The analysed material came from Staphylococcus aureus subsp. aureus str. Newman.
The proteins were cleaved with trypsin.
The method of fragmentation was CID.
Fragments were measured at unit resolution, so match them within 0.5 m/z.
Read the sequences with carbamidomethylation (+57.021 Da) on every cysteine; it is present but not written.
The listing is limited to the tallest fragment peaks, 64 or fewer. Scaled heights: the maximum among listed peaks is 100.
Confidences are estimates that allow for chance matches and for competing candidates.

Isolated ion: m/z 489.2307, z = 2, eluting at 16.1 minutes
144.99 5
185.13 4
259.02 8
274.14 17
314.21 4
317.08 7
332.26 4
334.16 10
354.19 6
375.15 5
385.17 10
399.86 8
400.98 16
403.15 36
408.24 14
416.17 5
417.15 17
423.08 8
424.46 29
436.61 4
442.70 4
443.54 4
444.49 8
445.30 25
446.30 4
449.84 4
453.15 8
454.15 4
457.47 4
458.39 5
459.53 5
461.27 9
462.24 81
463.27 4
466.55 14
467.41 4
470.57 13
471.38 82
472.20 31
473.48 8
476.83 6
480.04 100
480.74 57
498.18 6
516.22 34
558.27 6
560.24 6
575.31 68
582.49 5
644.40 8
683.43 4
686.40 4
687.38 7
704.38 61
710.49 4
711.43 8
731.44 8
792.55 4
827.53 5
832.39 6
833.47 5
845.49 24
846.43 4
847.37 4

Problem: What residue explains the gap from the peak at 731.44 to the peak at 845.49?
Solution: The distance between the peaks is 114.05, which fits the residue mass of asparagine (N), 114.04.

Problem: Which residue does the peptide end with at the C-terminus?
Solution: Residue: asparagine (N).

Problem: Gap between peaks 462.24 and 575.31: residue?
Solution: The spacing comes out at 113.07. That corresponds to leucine or isoleucine (L/I), residue mass 113.08.

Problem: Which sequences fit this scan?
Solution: SGEEIKSNN
ID confidence: very high

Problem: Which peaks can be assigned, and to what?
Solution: [(334.16, "y3"), (462.24, "y4"), (575.31, "y5"), (704.38, "y6"), (417.15, "y7(2+)"), (144.99, "b2"), (274.14, "b3"), (403.15, "b4"), (516.22, "b5"), (644.40, "b6"), (731.44, "b7"), (845.49, "b8"), (317.08, "y3-17"), (445.30, "y4-17"), (558.27, "y5-17"), (686.40, "y6-18"), (687.38, "y6-17"), (408.24, "y7-18(2+)"), (385.17, "b4-18"), (498.18, "b5-18"), (375.15, "a4"), (480.04, "prec-18(2+)"), (446.30, "y4-17+i"), (463.27, "y4+i"), (846.43, "b8+i")]

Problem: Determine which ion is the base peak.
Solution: At m/z 480.04: prec-18(2+), corresponding to the whole peptide after loss of water.